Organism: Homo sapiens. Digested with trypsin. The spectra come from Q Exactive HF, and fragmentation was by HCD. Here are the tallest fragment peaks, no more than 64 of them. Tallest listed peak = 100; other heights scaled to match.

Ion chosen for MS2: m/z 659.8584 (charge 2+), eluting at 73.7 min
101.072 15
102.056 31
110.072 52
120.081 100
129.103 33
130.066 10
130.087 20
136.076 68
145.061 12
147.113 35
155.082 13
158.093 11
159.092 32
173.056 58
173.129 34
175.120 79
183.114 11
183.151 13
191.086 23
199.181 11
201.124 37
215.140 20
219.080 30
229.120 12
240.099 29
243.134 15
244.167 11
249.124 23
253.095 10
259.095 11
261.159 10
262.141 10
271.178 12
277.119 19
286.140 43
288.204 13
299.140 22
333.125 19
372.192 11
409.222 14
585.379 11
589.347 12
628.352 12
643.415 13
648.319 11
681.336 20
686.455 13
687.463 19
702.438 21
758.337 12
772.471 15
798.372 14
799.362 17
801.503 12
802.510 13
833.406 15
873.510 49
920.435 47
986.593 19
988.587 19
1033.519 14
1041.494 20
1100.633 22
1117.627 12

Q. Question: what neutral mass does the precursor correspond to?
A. It comes to 1317.702 Da, via (m/z − 1.00728) × 2.

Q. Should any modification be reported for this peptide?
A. Yes - oxidation on M1.

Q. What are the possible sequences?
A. M[+15.9949]ANLTELELIR
How sure: 99%

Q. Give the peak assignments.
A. 102.056 (imm E) | 155.082 (b2-CH4SO) | 158.093 (y1-NH3) | 175.120 (y1) | 191.086 (a2) | 219.080 (b2) | 271.178 (y2-NH3) | 288.204 (y2) | 333.125 (b3) | 643.415 (y5) | 772.471 (y6) | 873.510 (y7) | 986.593 (y8) | 1100.633 (y9)

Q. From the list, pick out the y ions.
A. y1, y2, y5, y6, y7, y8 and y9.

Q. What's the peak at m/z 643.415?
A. The peak at m/z 643.415 is y5: the last 5 residues (LELIR), charge 1+.

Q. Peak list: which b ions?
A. b2 and b3.

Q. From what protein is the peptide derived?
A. Volume-regulated anion channel subunit LRRC8A (LRRC8A, Q8IWT6), residues 590 to 600.